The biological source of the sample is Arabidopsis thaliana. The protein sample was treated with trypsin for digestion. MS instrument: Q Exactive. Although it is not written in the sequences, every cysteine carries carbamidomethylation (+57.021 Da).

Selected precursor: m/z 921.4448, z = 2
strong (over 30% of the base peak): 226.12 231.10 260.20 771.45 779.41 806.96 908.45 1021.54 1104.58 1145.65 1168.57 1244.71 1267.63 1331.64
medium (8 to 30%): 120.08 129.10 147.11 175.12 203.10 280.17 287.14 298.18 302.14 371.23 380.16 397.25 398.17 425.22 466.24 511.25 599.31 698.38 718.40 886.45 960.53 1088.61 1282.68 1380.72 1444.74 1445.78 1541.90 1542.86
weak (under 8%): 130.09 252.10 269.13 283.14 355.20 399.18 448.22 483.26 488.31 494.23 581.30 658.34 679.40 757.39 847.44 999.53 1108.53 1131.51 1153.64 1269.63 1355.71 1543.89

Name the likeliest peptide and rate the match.
* DGPQLYM(ox)IEPSGISYR, 0.99

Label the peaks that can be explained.
175.12,y1
252.10,b3-18
283.14,internal-GPQ
355.20,internal-PSGI
380.16,b4-18
398.17,b4
425.22,y3
483.26,a5
494.23,b5-17
511.25,b5
779.41,y7
908.45,y8
1021.54,y9
1104.58,y10-64
1168.57,y10
1267.63,y11-64
1331.64,y11
1380.72,y12-64